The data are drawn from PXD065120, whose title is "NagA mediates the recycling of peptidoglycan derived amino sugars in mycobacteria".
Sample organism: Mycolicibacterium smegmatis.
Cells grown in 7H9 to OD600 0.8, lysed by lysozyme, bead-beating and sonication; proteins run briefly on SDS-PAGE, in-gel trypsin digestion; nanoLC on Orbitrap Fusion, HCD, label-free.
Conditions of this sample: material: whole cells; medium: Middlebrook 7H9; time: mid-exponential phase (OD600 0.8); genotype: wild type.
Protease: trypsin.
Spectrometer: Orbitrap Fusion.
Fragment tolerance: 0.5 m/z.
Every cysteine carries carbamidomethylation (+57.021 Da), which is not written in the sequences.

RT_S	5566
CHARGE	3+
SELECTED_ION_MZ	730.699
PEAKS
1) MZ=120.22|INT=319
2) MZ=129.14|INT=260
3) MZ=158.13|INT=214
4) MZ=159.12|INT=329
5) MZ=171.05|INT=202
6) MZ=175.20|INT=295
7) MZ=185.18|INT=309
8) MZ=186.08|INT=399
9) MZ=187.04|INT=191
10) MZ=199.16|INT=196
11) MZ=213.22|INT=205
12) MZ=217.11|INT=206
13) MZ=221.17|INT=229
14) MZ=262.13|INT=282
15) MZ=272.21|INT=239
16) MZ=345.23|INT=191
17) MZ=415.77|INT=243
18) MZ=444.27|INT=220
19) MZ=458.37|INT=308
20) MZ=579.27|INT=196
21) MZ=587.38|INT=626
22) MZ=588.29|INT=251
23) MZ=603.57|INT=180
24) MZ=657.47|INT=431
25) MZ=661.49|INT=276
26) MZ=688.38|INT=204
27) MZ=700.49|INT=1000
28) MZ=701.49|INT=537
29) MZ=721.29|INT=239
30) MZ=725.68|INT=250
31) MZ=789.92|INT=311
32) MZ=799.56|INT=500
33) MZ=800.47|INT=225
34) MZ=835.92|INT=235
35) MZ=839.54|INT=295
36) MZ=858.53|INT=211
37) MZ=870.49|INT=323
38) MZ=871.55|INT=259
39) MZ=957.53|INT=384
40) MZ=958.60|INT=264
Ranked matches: {"FNEEHADKDFSAVIELLRG": "very high, 99%"}
Modifications: none | Chemical formula: C97H148N26O32 | Monoisotopic mass: 2189.0753 Da | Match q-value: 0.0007 | Protein match: 3-hydroxyisobutyrate dehydrogenase (mmsB, A0QSJ0) | Protein positions: 272-290 | Organism: Mycolicibacterium smegmatis
Peak identities: Imm-F = 120.22; b2 = 262.13; y3 = 345.23; y4 = 458.37; y5 = 587.38; y5 M+1 = 588.29; y6 = 700.49; y6 M+1 = 701.49; y7 = 799.56; y7 M+1 = 800.47; y15²⁺ = 835.92; y8 = 870.49; y9 = 957.53; y9 M+1 = 958.60